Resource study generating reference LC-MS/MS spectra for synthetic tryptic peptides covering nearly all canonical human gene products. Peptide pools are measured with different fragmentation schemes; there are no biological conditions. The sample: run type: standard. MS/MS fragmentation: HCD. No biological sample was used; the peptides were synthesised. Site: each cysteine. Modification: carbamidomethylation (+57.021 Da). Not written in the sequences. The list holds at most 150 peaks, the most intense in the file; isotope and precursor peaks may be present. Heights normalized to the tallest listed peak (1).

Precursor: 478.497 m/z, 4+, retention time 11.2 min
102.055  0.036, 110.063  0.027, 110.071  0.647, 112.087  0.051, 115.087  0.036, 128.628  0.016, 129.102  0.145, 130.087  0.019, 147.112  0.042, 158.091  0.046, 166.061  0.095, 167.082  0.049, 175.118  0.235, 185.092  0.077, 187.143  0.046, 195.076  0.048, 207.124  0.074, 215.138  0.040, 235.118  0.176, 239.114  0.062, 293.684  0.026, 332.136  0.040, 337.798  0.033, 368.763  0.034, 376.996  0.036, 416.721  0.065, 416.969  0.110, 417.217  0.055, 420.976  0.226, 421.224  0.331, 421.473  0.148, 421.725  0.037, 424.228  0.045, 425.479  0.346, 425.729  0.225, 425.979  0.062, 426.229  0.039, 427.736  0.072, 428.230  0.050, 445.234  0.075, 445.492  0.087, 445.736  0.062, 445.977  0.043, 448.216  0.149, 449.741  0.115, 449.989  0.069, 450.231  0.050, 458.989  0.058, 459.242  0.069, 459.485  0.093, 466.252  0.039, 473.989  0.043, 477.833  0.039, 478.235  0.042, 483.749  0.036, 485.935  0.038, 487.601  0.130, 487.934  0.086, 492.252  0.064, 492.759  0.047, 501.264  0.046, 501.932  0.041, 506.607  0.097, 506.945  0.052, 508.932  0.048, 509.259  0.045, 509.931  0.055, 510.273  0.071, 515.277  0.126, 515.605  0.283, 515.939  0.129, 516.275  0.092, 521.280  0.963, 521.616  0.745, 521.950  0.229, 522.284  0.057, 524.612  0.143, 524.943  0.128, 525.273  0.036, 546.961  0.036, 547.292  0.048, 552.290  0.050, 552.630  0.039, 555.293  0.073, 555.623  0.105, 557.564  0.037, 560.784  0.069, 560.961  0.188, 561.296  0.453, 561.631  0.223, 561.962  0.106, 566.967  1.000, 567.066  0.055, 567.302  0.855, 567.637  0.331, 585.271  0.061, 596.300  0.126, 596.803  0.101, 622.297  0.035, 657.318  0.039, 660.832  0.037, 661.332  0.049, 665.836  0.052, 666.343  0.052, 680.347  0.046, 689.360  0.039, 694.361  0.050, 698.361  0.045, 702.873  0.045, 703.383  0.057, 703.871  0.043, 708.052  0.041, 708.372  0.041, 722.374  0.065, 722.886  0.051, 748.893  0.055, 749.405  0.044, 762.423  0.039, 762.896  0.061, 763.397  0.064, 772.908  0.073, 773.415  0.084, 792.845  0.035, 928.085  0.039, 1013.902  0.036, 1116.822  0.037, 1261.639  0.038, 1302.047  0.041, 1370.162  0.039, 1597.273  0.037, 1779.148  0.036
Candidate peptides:
1. DPHTLRAHERLHSGER (99%)
PTMs: none
Elemental formula: C79H127N31O25
Neutral mass: 1909.959 Da
Order taken from the database: L5-R6, S13-E15
Explained peaks: y(1) (175.118), y(4) (448.216), y(5) (585.271), y(6) (698.361), y(7)++ (427.736), y(8)++ (492.252), y(9)++ (560.784), y(10)++ (596.300), y(12)+++ (487.601), y(13)+++ (521.280), y(14)+++ (566.967), y(14)++++ (425.479), y(15)++++ (449.741), y(1)-NH3 (158.091), y(6)-H2O (680.347), y(8)-NH3++ (483.749), y(11)-NH3++ (665.836), y(12)-NH3++ (722.374), y(13)-NH3++ (772.908), b(2)-H2O (195.076), b(3)-H2O (332.136), b(7)-H2O (773.415), a(2) (185.092), prec-H2O++++ (473.989), TL-CO internal (187.143), PH-CO internal (207.124), TL internal (215.138), PH internal (235.118), HT internal (239.114), imm. E (102.055), imm. H (110.071), imm. R-NH3 (112.087), y(14)++++ isotope (425.729), y(14)++++ 2nd isotope (425.979), y(14)++++ 3rd isotope (426.229), y(15)++++ isotope (449.989), y(12)+++ isotope (487.934), y(8)++ isotope (492.759), y(13)+++ isotope (521.616), y(13)+++ 2nd isotope (521.950), y(13)+++ 3rd isotope (522.284), y(14)+++ isotope (567.302), y(14)+++ 2nd isotope (567.637), y(10)++ isotope (596.803), y(11)-NH3++ isotope (666.343)